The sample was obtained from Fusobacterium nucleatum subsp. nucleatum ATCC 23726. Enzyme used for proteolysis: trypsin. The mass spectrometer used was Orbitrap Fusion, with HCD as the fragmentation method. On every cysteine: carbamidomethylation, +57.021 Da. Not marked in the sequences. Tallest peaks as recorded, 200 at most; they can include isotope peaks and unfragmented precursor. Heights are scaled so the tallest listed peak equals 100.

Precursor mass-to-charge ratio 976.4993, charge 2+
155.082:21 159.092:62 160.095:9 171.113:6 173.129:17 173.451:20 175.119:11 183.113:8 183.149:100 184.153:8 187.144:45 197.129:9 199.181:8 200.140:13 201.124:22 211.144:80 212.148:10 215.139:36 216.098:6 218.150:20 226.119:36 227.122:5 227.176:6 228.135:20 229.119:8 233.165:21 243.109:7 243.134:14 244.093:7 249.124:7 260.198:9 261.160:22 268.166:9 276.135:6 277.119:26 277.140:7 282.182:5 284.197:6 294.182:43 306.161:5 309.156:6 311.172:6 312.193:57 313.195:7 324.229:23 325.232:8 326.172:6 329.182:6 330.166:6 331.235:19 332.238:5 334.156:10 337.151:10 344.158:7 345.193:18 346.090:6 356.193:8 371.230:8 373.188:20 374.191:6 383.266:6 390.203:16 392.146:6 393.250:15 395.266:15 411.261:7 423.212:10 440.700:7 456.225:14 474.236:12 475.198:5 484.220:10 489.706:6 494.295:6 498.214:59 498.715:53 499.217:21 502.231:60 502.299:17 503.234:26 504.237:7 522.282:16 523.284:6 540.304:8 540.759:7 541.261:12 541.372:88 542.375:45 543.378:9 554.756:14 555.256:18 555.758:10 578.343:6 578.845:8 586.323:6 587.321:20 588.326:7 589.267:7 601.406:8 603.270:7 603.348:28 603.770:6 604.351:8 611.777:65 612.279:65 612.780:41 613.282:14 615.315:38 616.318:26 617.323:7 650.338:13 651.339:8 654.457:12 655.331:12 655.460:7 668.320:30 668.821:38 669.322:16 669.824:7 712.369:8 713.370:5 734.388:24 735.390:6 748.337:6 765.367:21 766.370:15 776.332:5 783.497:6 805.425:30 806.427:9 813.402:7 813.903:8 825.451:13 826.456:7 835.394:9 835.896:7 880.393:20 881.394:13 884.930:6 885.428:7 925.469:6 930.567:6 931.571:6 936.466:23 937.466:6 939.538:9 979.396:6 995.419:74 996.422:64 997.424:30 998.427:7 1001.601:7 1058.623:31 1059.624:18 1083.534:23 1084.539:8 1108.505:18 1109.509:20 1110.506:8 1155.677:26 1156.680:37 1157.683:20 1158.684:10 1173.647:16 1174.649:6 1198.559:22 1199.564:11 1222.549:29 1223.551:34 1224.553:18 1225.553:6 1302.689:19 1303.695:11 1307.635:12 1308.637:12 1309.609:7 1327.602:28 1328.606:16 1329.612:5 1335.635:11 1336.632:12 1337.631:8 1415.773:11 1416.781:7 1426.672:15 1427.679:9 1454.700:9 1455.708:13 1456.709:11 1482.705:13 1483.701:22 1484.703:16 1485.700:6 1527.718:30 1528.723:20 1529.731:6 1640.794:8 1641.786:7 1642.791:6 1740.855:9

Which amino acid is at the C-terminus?
Lysine, symbol K.

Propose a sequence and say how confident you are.
* TLPITVEDFMAMTNQIK - 0.99

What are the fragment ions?
187.14 a2, 197.13 b2-H2O, 215.14 b2, 260.20 y2, 284.20 a3, 294.18 b3-H2O, 312.19 b3, 313.20 b3 M+1, 324.23 internal LPI, 325.23 internal LPI M+1, 330.17 internal TVE, 344.16 internal TNQ, 356.19 internal NQI, 371.23 y3-NH3, 392.15 internal EDF, 411.26 internal PITV, 475.20 internal MTNQ, 502.30 y4, 540.30 internal PITVE, 586.32 y5-NH3, 603.35 y5, 604.35 y5 M+1, 655.33 internal PITVED, 734.39 y6, 735.39 y6 M+1, 805.43 y7, 806.43 y7 M+1, 936.47 y8, 937.47 y8 M+1, 1083.53 y9, 1084.54 y9 M+1, 1198.56 y10, 1199.56 y10 M+1, 1327.60 y11, 1328.61 y11 M+1, 1329.61 y11 M+2, 1426.67 y12, 1427.68 y12 M+1, 1527.72 y13, 1528.72 y13 M+1, 1529.73 y13 M+2, 1640.79 y14, 1641.79 y14 M+1, 1642.79 y14 M+2

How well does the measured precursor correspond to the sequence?
The calculated m/z is 976.4970, so the error is +2.3 ppm.